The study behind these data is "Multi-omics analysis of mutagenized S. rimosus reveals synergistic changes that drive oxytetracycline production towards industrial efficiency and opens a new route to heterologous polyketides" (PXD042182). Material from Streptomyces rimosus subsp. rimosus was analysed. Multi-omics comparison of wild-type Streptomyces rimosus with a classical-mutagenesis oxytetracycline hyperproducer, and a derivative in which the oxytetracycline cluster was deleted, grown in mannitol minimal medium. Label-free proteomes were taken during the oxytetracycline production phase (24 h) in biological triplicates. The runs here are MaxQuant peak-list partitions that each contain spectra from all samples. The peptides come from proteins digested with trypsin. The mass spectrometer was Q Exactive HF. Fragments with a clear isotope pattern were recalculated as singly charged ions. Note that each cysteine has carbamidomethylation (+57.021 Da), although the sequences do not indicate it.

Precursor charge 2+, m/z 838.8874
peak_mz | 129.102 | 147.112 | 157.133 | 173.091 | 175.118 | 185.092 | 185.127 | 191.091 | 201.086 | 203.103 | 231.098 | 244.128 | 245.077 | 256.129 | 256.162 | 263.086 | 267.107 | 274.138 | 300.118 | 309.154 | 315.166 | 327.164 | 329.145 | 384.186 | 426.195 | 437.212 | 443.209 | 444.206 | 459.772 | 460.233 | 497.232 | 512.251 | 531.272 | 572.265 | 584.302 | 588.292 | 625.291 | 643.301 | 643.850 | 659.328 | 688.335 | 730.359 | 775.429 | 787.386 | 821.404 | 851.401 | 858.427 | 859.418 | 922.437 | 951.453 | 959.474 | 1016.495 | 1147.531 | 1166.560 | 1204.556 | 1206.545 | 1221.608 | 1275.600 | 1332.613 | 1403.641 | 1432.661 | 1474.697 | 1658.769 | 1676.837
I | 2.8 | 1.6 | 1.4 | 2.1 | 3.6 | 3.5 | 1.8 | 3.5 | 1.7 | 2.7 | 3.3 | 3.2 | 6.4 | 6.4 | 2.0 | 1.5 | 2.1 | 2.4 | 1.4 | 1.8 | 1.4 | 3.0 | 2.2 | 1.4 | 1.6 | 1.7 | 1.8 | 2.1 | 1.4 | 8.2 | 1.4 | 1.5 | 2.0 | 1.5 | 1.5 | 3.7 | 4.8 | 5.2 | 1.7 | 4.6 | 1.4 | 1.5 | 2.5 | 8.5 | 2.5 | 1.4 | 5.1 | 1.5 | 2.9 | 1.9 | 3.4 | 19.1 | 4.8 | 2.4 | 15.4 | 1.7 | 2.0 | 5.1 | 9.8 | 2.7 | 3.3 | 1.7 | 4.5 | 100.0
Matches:
  TAAAEQAPAASVSASTED (fairly confident, 90%)
PTMs: none; Elemental formula: C67H109N19O31; Calculated mass: 1675.7537 Da; Mass error: +3.9 ppm; Cleavages seen: 7 of 17; Protein's organism: Streptomyces rimosus; Order not fixed by the main ion series: T1-A2, P8-T16, E17-D18
Fragment matches: 263.086 [y2], 173.091 [b2], 244.128 [b3], 315.166 [b4], 444.206 [b5], 572.265 [b6], 643.301 [b7], 245.077 [y2-H2O], 426.195 [b5-H2O], 625.291 [b7-H2O], 951.453 [b11-H2O]